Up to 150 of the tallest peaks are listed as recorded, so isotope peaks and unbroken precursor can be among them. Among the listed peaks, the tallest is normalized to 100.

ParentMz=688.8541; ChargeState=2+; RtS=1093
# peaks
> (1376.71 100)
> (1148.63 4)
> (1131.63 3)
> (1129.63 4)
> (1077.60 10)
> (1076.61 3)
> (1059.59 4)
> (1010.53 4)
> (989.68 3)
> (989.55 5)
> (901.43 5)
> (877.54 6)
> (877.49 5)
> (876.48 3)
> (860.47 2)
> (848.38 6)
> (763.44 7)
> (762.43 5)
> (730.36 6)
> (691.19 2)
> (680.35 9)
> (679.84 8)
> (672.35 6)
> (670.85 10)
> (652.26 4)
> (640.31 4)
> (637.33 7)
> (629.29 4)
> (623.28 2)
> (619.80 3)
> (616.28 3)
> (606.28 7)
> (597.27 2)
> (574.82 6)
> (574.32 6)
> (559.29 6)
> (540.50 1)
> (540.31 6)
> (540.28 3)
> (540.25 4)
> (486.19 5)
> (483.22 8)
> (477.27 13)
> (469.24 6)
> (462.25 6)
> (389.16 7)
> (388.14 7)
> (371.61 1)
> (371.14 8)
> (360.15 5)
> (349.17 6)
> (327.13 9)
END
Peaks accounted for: 477.27 [y4]; 680.35 [prec-NH3++]; 679.84 [prec-H2O++]; 483.22 [b5-H2O]; 388.14 [b4]; 574.32 [y11++]; 349.17 [y3]; 574.82 [y11++ iso1]; 360.15 [a4]; 989.55 [y9]; 762.43 [y7]; 1129.63 [y11-H2O]; 1010.53 [b10-H2O]; 876.48 [y8]; 1076.61 [y10]; 597.27 [b6-H2O]
Top hit: NDASLNATLKSDK
Confidence: 99%
Error: -0.5 ppm
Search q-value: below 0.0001
Protein's organism: Flavobacterium johnsoniae
Measured neutral mass: 1375.694 Da
Stretches of unproven order: N1-D2, A7-L9, S11-K13

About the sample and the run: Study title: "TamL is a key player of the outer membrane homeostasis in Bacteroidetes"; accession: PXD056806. organism=Flavobacterium johnsoniae. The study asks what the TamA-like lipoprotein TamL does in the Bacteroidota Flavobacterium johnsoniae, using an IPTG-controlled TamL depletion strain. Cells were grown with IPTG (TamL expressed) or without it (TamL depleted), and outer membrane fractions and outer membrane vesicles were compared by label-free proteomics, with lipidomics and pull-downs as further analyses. Recorded for this sample: medium: CYE medium. Protease: trypsin. The mass spectrometer used for acquisition was timsTOF Pro.